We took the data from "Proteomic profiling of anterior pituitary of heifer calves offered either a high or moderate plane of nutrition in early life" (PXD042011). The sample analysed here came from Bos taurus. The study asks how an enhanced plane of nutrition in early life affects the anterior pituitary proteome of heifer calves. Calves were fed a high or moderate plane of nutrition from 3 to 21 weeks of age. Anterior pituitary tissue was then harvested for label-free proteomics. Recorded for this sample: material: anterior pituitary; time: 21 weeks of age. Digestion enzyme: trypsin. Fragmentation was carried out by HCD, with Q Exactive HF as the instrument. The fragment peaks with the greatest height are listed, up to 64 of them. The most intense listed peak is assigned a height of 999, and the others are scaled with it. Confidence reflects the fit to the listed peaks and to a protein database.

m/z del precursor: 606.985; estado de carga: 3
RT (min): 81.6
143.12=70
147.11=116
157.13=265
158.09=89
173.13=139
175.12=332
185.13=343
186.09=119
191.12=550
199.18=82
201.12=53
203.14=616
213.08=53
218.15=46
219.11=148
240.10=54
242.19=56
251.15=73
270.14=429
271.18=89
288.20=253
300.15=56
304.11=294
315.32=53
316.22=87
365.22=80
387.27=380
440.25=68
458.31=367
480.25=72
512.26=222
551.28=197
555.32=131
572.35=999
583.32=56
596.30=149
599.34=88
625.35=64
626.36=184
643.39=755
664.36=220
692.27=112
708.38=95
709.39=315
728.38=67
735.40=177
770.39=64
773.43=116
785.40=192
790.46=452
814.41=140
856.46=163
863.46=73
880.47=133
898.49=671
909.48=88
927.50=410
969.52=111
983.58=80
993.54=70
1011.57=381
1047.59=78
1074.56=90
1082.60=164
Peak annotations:
  147.11 y1
  201.12 y2-NH3
  218.15 y2
  251.15 b2
  365.22 y3
  480.25 y4
  512.26 b4
  551.28 y5
  625.35 b5
  664.36 y6
  708.38 b6-H2O
  735.40 y7
  863.46 y8
Likeliest peptide: HLNFLTTEQALADFAK
How sure: 0.90
Other possibilities: n/a
Chemical formula: C83H127N21O25
Intensity explained: 12%
Bonds covered: 11 of 15
Source protein: Lysosomal Pro-X carboxypeptidase (PRCP, Q2TA14)
Residues: 143-158
Protein's organism: Bos taurus